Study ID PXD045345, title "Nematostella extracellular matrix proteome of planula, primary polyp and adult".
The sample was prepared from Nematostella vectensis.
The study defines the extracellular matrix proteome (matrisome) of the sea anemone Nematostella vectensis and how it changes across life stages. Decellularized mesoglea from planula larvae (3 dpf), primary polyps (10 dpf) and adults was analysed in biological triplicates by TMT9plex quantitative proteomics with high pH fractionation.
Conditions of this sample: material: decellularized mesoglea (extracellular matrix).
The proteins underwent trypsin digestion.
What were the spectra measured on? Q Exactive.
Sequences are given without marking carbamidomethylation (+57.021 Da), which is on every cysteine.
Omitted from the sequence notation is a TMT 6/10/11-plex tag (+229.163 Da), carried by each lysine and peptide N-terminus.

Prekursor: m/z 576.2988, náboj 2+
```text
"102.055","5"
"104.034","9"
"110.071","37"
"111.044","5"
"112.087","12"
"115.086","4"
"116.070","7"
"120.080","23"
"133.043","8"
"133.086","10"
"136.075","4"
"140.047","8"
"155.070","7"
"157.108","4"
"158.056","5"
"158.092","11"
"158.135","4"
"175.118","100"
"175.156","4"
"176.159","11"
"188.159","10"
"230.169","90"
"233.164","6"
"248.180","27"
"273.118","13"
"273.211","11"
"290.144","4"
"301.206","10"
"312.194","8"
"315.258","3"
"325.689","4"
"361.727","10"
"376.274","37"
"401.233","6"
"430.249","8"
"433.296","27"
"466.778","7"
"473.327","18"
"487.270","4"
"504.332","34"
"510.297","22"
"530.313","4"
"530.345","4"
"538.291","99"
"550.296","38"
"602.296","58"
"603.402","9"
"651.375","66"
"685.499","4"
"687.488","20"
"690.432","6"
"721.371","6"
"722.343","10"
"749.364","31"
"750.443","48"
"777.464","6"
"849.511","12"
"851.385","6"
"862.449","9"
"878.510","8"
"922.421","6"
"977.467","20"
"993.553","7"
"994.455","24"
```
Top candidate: AEGDFIDR - near certain
Theoretical neutral mass: 1150.5821 Da
Intensity explained: 41%
Source protein: Transporter (NEMVEDRAFT_v1g247614, A7SVA2)
Location: 538-545
Protein's organism: Nematostella vectensis
Neutral mass: 1150.583 Da
Peak labels:
```text
"102.055","5" <E immonium>
"104.034","9" <?>
"110.071","37" <?>
"111.044","5" <?>
"112.087","12" <R-NH3 immonium>
"115.086","4" <?>
"116.070","7" <?>
"120.080","23" <F immonium>
"133.043","8" <?>
"133.086","10" <?>
"136.075","4" <?>
"140.047","8" <?>
"155.070","7" <?>
"157.108","4" <y1-H2O>
"158.056","5" <?>
"158.092","11" <y1-NH3>
"158.135","4" <?>
"175.118","100" <y1>
"175.156","4" <?>
"176.159","11" <?>
"188.159","10" <?>
"230.169","90" <cleaved tag>
"233.164","6" <?>
"248.180","27" <?>
"273.118","13" <y2-NH3>
"273.211","11" <a1>
"290.144","4" <y2>
"301.206","10" <b1>
"312.194","8" <?>
"315.258","3" <?>
"325.689","4" <?>
"361.727","10" <?>
"376.274","37" <?>
"401.233","6" <?>
"430.249","8" <b2>
"433.296","27" <?>
"466.778","7" <?>
"473.327","18" <?>
"487.270","4" <b3>
"504.332","34" <?>
"510.297","22" <?>
"530.313","4" <?>
"530.345","4" <?>
"538.291","99" <?>
"550.296","38" <y4>
"602.296","58" <b4>
"603.402","9" <?>
"651.375","66" <?>
"685.499","4" <?>
"687.488","20" <?>
"690.432","6" <?>
"721.371","6" <a5>
"722.343","10" <y6>
"749.364","31" <b5>
"750.443","48" <?>
"777.464","6" <?>
"849.511","12" <?>
"851.385","6" <y7>
"862.449","9" <b6>
"878.510","8" <?>
"922.421","6" <?>
"977.467","20" <b7>
"993.553","7" <?>
"994.455","24" <?>
```